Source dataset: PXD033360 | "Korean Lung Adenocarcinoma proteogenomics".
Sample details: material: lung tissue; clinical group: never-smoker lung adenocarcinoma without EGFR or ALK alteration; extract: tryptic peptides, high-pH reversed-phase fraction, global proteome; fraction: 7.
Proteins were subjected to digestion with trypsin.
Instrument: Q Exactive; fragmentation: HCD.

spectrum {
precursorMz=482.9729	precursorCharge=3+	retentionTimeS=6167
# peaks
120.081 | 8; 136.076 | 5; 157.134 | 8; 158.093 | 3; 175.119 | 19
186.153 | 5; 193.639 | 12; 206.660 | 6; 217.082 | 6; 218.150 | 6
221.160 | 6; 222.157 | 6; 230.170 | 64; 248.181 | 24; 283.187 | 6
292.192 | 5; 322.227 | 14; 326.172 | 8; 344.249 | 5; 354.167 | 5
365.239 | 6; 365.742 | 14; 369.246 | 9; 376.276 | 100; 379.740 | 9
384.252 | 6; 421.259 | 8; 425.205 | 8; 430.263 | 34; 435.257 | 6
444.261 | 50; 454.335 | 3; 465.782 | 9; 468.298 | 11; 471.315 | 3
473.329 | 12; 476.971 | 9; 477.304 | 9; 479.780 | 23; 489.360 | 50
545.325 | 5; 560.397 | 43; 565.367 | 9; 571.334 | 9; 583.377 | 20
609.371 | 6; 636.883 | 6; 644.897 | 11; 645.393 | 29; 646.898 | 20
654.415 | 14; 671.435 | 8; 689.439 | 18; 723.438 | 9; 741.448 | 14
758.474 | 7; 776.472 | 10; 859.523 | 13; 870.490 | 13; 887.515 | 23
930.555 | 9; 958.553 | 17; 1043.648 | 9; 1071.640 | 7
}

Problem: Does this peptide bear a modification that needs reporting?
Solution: Yep: a TMT 6/10/11-plex tag on the N-terminus and a TMT 6/10/11-plex tag on K9.

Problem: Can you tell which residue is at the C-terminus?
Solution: The residue is lysine (K).

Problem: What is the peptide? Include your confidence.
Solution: [TMT6plex]-RITASEALK[TMT6plex]
Confidence: very high

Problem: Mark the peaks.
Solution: 376.276 y1, 230.170 cleaved tag, 489.360 y2, 444.261 b6++, 560.397 y3, 479.780 b7++, 887.515 b6, 583.377 b3-NH3, 689.439 y4, 958.553 b7, 654.415 b4-NH3, 741.448 b5-NH3, 870.490 b6-NH3, 859.523 a6, 193.639 b1++, 776.472 y5, 930.555 y7-H2O, 1043.648 a8, 379.740 b5++, 477.304 parent-H2O+++ M+1, 476.971 parent-H2O+++, 671.435 b4, 758.474 b5, 1071.640 b8, 217.082 SE internal, 435.257 b6-H2O++, 292.192 b3-NH3++

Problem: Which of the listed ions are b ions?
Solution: b1, b4, b5, b6, b7 and b8.

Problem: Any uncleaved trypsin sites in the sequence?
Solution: Yes; the enzyme missed 1, after R1.

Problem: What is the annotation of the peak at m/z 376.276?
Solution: That peak, m/z 376.276, is y1: the last residue (K), charge 1+.

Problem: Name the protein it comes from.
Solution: Calcium/calmodulin-dependent protein kinase type II subunit delta (CAMK2D, Q13557), residues 260 to 268.